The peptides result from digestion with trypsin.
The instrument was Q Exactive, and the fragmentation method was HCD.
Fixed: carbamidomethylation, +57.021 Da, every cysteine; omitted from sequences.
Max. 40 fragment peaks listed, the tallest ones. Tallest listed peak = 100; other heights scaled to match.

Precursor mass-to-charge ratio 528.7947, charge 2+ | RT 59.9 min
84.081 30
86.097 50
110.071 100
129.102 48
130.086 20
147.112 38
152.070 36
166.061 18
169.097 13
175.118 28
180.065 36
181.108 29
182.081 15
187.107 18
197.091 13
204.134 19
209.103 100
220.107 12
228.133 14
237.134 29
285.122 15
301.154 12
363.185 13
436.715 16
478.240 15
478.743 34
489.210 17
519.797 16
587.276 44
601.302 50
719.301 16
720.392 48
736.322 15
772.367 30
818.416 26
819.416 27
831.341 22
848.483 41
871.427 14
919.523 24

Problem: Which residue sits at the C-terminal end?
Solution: The residue is lysine (K).

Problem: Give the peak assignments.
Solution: {"y1": 147.112, "y3": 363.185, "y6": 720.392, "y7": 848.483, "y8": 919.523, "b2": 209.103, "y1-H2O": 129.102, "y1-NH3": 130.086, "a2": 181.108, "immonium K-NH3": 84.081, "immonium L/I": 86.097, "immonium H": 110.071}

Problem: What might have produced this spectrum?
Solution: HAKPLFSEK (high)

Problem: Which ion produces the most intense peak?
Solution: m/z 110.071 represents immonium H, namely the immonium ion of histidine.